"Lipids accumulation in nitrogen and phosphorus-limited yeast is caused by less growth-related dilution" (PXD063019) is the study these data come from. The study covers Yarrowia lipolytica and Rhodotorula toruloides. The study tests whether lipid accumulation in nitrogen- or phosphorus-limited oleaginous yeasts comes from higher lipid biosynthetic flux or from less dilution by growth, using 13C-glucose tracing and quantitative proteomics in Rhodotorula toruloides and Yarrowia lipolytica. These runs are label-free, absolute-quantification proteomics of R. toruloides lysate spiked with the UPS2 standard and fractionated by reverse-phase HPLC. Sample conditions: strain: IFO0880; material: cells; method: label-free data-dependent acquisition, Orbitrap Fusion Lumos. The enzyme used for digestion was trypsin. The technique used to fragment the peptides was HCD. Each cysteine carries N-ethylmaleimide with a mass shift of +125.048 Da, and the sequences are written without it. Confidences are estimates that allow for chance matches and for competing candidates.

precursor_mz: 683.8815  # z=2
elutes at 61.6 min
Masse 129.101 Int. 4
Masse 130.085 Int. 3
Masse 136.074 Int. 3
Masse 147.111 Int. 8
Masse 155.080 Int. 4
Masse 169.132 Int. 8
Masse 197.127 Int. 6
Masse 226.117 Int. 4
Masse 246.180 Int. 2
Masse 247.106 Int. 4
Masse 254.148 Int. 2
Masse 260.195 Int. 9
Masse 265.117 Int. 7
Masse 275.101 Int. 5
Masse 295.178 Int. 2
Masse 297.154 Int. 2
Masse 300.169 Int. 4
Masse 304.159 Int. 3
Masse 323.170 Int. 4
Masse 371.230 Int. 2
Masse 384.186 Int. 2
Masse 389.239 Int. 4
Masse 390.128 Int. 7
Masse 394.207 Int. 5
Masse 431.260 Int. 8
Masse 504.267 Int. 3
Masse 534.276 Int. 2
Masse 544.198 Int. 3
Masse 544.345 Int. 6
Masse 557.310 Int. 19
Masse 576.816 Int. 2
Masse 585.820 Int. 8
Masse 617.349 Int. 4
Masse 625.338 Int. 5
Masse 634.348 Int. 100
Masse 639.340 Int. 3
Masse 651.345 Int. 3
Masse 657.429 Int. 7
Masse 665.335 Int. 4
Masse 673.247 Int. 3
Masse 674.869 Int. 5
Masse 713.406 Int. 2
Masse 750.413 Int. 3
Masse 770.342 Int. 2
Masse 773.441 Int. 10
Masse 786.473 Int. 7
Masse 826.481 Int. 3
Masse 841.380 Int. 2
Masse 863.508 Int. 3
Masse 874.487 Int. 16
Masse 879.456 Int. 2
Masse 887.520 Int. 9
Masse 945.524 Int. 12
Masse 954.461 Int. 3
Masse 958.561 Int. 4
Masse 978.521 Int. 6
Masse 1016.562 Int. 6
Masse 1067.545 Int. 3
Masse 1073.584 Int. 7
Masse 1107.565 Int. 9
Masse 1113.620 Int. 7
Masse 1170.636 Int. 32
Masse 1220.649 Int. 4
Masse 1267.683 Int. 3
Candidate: VPGPAATGVIDELK, probability 0.99
Modifications: none | Chemical formula: C61H103N15O20 | Error: -1.4 ppm | Explained intensity: 72% | Bond coverage: 13 of 13 | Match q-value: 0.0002 | Protein match: Putative cystathionine gamma-synthase (FGENESH: predicted gene_16.105, A0A0K3CQE2) | Position in protein: 615-628 | Measured neutral mass: 1365.748 Da
Assignments: 634.348: y13++; 1170.636: y12; 557.310: y11++; 874.487: y8; 945.524: y9; 773.441: y7; 1107.565: b12; 260.195: y2; 147.111: y1; 585.820: y12++; 169.132: a2; 1113.620: y11; 1016.562: y10; 978.521: b11; 197.127: b2; 674.869: precursor-H2O++; 625.338: y13-H2O++; 394.207: int PGPAA; 129.101: y1-H2O; 389.239: y3; 226.117: int GPA; 1220.649: b13; 155.080: int PG; 323.170: int PGPA; 617.349: y5; 1267.683: y13; 750.413: b9; 130.085: y1-NH3; 651.345: b8; 504.267: y4; 254.148: b3; 576.816: y12-H2O++; 371.230: y3-H2O; 297.154: int GPAA